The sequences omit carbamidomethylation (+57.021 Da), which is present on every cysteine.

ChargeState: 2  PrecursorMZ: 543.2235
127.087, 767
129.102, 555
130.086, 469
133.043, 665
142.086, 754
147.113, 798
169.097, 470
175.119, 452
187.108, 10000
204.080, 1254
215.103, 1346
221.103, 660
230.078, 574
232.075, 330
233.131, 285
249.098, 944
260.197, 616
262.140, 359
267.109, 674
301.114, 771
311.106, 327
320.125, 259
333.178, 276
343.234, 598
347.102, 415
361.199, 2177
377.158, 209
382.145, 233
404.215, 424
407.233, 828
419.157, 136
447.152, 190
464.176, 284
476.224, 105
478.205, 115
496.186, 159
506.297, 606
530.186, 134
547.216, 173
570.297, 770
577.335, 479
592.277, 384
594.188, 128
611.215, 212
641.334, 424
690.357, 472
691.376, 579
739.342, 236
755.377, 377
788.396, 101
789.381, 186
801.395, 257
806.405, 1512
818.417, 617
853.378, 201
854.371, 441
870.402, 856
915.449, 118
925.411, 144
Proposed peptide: CADFGMAADK
Posterior probability: 0.99
Runners-up: n/a
Modifications: only the fixed ones; Calculated monoisotopic mass: 1084.4318 Da; Matched intensity: 17%; Cleavages seen: 8 of 9; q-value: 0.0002; Neutral mass: 1084.432 Da; Residues the ladder does not order: G5-M6
Annotated peaks: 129.102 -> y1-H2O | 130.086 -> y1-NH3 | 133.043 -> a1 | 147.113 -> y1 | 204.080 -> a2 | 232.075 -> b2 | 262.140 -> y2 | 333.178 -> y3 | 347.102 -> b3 | 404.215 -> y4 | 592.277 -> y6 | 739.342 -> y7 | 854.371 -> y8 | 925.411 -> y9

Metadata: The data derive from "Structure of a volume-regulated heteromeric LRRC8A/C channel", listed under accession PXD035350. Organisms in this study: Homo sapiens and Mus musculus. Protein cleavage by trypsin. Recorded on Orbitrap Exploris 480.